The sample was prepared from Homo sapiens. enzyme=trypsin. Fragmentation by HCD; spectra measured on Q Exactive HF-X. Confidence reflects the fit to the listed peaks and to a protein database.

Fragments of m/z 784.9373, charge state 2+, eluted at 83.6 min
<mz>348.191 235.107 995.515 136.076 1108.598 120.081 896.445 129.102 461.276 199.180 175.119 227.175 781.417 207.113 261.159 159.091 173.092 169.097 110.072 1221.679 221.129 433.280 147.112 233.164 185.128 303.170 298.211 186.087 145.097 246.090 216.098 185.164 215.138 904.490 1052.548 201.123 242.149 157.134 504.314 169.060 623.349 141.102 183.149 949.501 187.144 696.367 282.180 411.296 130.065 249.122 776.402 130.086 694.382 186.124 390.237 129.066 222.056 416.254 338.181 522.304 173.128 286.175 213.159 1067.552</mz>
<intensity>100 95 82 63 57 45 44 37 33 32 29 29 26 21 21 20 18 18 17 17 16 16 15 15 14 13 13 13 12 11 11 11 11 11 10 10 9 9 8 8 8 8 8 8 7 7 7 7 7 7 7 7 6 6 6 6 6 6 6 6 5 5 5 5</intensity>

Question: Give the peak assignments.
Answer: y1 +R (175.119), y2 +Y (338.181), y4 +AL (522.304), y5 +T (623.349), y6 +A (694.382), y7 +S (781.417), y8 +D (896.445), y9 +V (995.515), y10 +I (1108.598), y11 +L (1221.679), b2 +YA (235.107), b3 +L (348.191), b4 +L (461.276), a2 (207.113), a4 (433.280), int AT-CO (145.097), int AL-CO (157.134), int AT (173.092), int AL (185.128), int IV-CO (185.164), int LL-CO (199.180), int IV (213.159), int LL (227.175), int TAL (286.175), int ALL (298.211), int ALLI (411.296), immonium Y (136.076)

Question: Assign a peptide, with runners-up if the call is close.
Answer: YALLIVDSATALYR 99%